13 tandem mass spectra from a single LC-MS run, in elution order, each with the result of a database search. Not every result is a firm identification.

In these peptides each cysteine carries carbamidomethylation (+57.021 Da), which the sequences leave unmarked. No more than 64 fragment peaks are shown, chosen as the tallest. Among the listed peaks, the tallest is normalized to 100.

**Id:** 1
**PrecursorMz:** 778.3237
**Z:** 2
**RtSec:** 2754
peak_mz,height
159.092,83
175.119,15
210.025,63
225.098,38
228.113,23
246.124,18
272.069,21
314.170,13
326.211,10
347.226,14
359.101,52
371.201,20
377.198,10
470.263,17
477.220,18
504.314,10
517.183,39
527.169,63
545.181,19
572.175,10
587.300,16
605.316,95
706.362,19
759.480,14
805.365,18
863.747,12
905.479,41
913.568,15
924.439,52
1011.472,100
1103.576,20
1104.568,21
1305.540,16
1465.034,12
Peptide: CQ[Ammonia-loss]SWSSMTPHSHK
Estimated confidence: 75%
Other candidates: something unlisted 25%
Ion assignments:
1011.472 y9
605.316 y5
159.092 imm(W)
527.169 b4-18
359.101 b3
924.439 y8
517.183 a4
225.098 HS internal
272.069 b2
371.201 y3
706.362 y6
545.181 b4
587.300 y5-18

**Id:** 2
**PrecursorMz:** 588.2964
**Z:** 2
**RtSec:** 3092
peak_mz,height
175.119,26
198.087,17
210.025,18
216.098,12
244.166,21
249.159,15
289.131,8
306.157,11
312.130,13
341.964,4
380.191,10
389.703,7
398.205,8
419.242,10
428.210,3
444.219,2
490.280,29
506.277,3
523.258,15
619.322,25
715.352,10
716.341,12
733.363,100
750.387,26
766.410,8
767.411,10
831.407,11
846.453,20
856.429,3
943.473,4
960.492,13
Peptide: GGTNINEALMR
Estimated confidence: 99%
PTMs: none
Backbone bonds with an ion: 8 of 10
Order not shown by the fragments: G1-T3
Ion assignments:
733.363 y6
490.280 y4
175.119 y1
619.322 y5
846.453 y7
198.087 b3-18
312.130 b4-18
960.492 y8
216.098 b3
716.341 y6-17
306.157 y2
419.242 y3
715.352 y6-18
289.131 y2-17
943.473 y8-17

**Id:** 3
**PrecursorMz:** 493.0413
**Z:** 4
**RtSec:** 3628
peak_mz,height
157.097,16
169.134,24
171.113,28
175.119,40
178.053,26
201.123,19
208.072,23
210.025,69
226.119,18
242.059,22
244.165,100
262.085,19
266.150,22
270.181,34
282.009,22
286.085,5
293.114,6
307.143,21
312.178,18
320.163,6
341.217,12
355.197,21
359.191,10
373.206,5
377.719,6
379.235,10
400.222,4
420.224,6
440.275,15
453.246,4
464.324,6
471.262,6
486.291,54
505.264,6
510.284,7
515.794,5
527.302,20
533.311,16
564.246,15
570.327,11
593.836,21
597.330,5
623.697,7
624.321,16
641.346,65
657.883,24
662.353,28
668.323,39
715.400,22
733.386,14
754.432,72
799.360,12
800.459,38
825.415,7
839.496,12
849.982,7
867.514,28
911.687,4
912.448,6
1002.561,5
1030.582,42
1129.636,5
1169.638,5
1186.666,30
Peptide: VGLVAVDKGVYILNSKHR picked at isotope +1
Estimated confidence: 99%
PTMs: none
Backbone bonds with an ion: 17 of 17
Order not shown by the fragments: none
Ion assignments:
754.432 y6
641.346 y5
1030.582 y8
175.119 y1
800.459 y14^2
270.181 b3
1186.666 y10
171.113 GL internal
867.514 y7
657.883 y11^2
715.400 y12^2
593.836 y10^2
527.302 y4
312.178 y2
157.097 b2
624.321 y5-17
440.275 y3
839.496 b9
341.217 ILN internal
849.982 y15^2
510.284 y13^3
623.697 y17^3
320.163 GVY internal
377.719 y6^2
1129.636 y9
515.794 y8^2
1169.638 y10-17
400.222 VDKG internal

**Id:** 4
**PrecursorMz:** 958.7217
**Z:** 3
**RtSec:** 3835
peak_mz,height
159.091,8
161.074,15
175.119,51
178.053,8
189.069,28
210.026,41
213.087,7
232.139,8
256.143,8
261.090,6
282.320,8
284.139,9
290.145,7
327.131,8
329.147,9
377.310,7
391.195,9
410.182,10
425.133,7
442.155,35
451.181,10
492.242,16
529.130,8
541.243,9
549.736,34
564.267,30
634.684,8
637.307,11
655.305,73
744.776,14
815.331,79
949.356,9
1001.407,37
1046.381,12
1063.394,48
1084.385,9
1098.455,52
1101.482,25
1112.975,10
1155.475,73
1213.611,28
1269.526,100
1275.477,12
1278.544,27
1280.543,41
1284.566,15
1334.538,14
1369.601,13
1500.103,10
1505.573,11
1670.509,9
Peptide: GMESNNCRNPDNDVNGPWCYTTDR picked at isotope +2
Estimated confidence: 95%
PTMs: only the fixed ones
Backbone bonds with an ion: 14 of 23
Order not shown by the fragments: G1-M2, E3-R8, P10-D11, N12-V14
Ion assignments:
1269.526 y10
815.331 y6
655.305 y5
1155.475 y9
1098.455 y8
175.119 y1
1063.394 b9
1001.407 y7
442.155 PDND internal
549.736 y8^2
189.069 b2
492.242 y4
161.074 a2
1275.477 b11
1046.381 b9-17
391.195 y3
329.147 NDV internal
949.356 b8
284.139 PW internal
159.091 imm(W)
256.143 PW-28 internal
327.131 NPD internal
290.145 y2
213.087 PD internal
261.090 ME internal

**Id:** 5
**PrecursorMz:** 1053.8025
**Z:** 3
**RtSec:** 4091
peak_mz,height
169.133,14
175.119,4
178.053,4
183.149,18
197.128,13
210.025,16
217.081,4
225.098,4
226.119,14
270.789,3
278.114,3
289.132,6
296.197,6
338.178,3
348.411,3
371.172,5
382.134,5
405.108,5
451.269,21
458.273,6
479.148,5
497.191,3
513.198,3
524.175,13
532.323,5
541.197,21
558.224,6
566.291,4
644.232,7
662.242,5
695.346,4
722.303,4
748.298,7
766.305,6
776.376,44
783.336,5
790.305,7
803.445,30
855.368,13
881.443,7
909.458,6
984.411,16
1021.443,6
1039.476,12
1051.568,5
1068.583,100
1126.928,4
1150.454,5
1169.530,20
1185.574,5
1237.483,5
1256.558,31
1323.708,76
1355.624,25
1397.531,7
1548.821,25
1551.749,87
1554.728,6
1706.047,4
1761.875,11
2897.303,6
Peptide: DECKEQCTVSCPIPVVSGKECEDIYR picked at isotope +1
Estimated confidence: 99%
PTMs: only the fixed ones
Backbone bonds with an ion: 17 of 25
Order not shown by the fragments: D1-C3, K4-E5, C7-V9, P12-I13, P14-V15, G18-K19
Ion assignments:
1551.749 y13
776.376 y13^2
1256.558 y10
1355.624 y11
451.269 y3
1169.530 y9
984.411 y7
169.133 PV-28 internal
197.128 PV internal
855.368 y6
1761.875 y15
790.305 b6
644.232 b5-18
881.443 y15^2
1397.531 b11
296.197 PVV internal
289.132 CK internal
2897.303 y24-17
1150.454 b9
371.172 CPI internal
662.242 b5
405.108 b3
1237.483 b10
566.291 y4
175.119 y1
217.081 a2
695.346 y5
338.178 y2

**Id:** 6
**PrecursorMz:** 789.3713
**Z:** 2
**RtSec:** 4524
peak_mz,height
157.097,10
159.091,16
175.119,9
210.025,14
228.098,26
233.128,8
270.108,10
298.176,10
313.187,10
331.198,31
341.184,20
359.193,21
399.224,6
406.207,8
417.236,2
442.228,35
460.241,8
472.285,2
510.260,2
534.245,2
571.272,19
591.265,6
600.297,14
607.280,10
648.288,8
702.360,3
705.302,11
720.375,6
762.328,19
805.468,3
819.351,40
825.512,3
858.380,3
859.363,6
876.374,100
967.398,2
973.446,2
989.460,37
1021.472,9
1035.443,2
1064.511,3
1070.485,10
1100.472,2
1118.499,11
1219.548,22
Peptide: [Carbamyl]-TTITELGGGGGGGGGGMR
Estimated confidence: 85%
Other candidates: something unlisted 15%
PTMs: carbamylation on the N-terminus
Backbone bonds with an ion: 11 of 17
Order not shown by the fragments: T1-I3, G13-M17
Ion assignments:
876.374 y12
819.351 y11
989.460 y13
442.228 b4-18
331.198 a3
228.098 b2-18
1219.548 y15
359.193 b3
341.184 b3-18
571.272 b5-18
762.328 y10
1118.499 y14
705.302 y9
175.119 y1
460.241 b4
648.288 y8
591.265 y7
702.360 b6
534.245 y6

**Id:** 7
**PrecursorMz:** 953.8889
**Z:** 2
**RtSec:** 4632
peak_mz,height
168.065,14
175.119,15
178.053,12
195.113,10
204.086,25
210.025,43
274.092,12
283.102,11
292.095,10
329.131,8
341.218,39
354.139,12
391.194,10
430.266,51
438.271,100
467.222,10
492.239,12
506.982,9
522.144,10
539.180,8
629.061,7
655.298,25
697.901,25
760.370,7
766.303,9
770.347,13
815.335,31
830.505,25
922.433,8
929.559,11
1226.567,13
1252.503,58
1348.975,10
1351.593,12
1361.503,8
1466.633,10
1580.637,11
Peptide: NPDNDVN[Ammonia-loss]GPWCYTTDR
Estimated confidence: 70%
Other candidates: something unlisted 30%
Ion assignments:
1252.503 y10
815.335 y6
655.298 y5
175.119 y1
1351.593 y11
492.239 y4
1580.637 y13
391.194 y3
539.180 b5-17

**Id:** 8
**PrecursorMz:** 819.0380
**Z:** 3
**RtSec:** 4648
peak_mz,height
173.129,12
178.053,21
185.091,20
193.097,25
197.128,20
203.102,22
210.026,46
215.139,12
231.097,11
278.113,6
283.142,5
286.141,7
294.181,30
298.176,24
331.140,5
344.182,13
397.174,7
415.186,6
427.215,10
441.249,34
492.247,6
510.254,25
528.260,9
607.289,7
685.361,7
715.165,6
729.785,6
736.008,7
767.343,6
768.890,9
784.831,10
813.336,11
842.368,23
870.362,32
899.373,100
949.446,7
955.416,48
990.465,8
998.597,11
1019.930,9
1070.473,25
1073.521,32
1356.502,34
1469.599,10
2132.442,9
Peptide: TTITELGGGGGGGGGGMRGDGD[Dehydrated]GDFFK
Estimated confidence: 15%
Other candidates: TTITELGGGGGGGGGGMRGDGDGD[Dehydrated]FFK 15%; something unlisted 70%
The doubt is over which residue is modified.
Ion assignments for the first candidate:
955.416 y22^2
441.249 y3
870.362 y20^2
294.181 y2
298.176 b3-18
203.102 b2
185.091 b2-18
344.182 ITE internal
813.336 y18^2
784.831 y17^2
1019.930 y23^2
767.343 y7

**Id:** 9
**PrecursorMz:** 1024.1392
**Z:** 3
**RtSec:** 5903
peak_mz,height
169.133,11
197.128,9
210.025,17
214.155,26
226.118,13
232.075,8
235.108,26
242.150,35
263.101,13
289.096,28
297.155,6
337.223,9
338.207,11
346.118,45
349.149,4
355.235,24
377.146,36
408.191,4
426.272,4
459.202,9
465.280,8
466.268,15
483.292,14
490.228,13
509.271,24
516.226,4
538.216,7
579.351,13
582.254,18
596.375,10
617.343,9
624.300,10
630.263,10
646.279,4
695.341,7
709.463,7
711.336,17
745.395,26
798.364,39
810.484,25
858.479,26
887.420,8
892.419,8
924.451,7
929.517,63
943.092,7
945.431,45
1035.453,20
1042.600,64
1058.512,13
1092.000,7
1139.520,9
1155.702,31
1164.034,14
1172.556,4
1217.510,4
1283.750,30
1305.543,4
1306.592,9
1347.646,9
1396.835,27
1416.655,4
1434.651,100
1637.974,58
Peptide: [Formyl]-GM[Oxidation]GGLGGGLGSLGGGDFTSTGHQTTQISSCTK
Estimated confidence: 25%
Other candidates: something unlisted 75%
Ion assignments:
1434.651 b17
1035.453 y20^2
582.254 y5
1164.034 y23^2
1058.512 b13
1347.646 y12
892.419 y16^2
1092.000 y21^2
924.451 y8
695.341 y6
1172.556 b15
408.191 y3

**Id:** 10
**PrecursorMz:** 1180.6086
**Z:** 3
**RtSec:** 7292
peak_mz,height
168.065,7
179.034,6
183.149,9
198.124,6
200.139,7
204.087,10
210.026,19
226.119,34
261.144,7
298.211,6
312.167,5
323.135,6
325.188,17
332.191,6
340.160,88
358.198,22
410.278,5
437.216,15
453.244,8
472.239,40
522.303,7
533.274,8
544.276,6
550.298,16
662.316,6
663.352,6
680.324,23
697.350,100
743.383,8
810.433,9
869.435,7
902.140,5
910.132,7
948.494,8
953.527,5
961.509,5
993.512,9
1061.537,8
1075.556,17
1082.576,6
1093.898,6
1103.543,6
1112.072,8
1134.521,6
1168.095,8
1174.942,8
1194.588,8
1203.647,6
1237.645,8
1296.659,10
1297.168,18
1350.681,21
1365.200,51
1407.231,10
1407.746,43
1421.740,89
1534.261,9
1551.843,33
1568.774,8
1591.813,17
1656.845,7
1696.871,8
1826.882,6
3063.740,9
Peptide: KVNIQCPIECLRPELLADALAEGHIPQNPLE picked at isotope +2
Estimated confidence: 90%
PTMs: only the fixed ones
Backbone bonds with an ion: 10 of 30
Order not shown by the fragments: K1-C6, P7-I8, C10-E14, L15-D18, A19-H24, P26-Q27, L30-E31
Ion assignments:
697.350 y6
340.160 PQN internal
472.239 y4
680.324 y6-17
358.198 y3
325.188 b3-17
1591.813 b13-17
1075.556 b18^2
550.298 PQNPL internal
437.216 EGHI internal
810.433 y7
453.244 IPQN internal
533.274 b9-17^2
1696.871 y30-17^2
743.383 b6
869.435 b14^2
261.144 y2
1082.576 b9
298.211 LLA internal
953.527 b8

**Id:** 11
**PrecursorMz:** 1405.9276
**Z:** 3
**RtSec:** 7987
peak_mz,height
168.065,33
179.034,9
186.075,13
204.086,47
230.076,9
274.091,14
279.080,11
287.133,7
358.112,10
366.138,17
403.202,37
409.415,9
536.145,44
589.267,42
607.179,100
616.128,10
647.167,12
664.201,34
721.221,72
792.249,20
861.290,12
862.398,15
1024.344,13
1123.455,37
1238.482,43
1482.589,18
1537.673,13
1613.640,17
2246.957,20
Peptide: CYDN[Ammonia-loss]AGGASYVVGQTWEKPYQGWM[Oxidation]MVDCTCLGEGNGR
Estimated confidence: 20%
Other candidates: CYDN[Ammonia-loss]AGGASYVVGQTWEKPYQGWMM[Oxidation]VDCTCLGEGNGR 15%; something unlisted 65%
The doubt is over which residue is modified.
Ion assignments for the first candidate:
607.179 b5
721.221 b7
536.145 b4
1238.482 y11
589.267 y6
403.202 y4
1123.455 y10
664.201 b6
792.249 b8
1024.344 b10-18
647.167 b6-17
279.080 M[Oxidation]M internal
287.133 GQT internal

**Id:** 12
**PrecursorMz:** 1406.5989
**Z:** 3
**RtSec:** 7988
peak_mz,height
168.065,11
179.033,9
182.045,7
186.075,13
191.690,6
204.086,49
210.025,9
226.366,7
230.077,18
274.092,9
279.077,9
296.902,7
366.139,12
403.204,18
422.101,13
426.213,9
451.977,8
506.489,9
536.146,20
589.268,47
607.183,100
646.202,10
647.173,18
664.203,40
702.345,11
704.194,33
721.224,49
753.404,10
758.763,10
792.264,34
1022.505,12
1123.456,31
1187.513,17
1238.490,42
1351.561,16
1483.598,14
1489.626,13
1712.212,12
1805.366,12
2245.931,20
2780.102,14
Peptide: CYDNAGGASYVVGQTWEKPYQGWMMVDCTCLGEGNGR picked at isotope +1
Estimated confidence: 60%
Other candidates: something unlisted 40%
Ion assignments:
607.183 b5-17
721.224 b7-17
589.268 y6
1238.490 y11
664.203 b6-17
792.264 b8-17
1123.456 y10
536.146 b4-17
403.204 y4
230.077 DN internal
702.345 y7

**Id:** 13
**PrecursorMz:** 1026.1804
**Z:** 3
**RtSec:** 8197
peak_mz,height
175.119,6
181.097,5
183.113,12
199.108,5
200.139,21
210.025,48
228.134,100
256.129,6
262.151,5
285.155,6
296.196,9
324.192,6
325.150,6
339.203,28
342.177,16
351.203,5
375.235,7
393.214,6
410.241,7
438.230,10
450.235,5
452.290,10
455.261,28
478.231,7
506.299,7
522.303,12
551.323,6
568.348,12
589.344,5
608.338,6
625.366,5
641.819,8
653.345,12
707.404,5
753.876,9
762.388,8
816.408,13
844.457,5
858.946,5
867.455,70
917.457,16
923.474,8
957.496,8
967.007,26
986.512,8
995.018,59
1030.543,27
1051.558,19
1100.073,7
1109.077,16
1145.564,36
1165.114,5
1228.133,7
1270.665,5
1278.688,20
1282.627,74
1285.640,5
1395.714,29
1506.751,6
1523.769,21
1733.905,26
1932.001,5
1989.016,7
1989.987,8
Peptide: VNQIGTLSESIKAAQDSFAAGWGVM[Oxidation]VSHR picked at isotope +1
Estimated confidence: 40%
Other candidates: something unlisted 60%
Ion assignments:
1282.627 y24^2
455.261 b4
342.177 b3
438.230 b4-17
325.150 b3-17
175.119 y1

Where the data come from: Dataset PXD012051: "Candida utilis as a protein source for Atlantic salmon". The sample was sourced from Salmo salar. Experimental condition: material: blood plasma. Enzymatic digestion was performed using trypsin. Tandem mass spectra were obtained on Q Exactive.